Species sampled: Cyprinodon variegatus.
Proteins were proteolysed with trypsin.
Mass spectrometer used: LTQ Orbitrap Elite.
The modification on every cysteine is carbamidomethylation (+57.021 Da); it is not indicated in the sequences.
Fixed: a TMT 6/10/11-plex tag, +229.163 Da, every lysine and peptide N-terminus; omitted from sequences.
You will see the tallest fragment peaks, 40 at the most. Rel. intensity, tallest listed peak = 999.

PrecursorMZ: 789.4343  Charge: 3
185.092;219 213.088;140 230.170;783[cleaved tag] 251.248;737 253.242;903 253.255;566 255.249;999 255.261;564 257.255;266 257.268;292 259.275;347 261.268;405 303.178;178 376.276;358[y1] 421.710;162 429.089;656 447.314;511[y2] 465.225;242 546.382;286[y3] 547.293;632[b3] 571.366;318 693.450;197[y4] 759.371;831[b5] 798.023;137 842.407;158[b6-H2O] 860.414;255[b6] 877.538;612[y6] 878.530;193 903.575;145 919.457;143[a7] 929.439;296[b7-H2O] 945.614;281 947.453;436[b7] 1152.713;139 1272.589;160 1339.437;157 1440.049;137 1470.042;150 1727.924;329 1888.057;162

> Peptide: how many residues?
Number of residues: 18.

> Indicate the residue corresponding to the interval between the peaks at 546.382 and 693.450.
The spacing of 147.068 matches phenylalanine (F), whose residue mass is 147.068.

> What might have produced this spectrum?
ETSPDTSLTTNIPSFVAK (confidence 99%)

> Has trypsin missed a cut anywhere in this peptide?
Zero missed sites.

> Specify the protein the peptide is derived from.
Zinc finger protein 185-like (A0A3Q2GQT5), residues 179 to 196.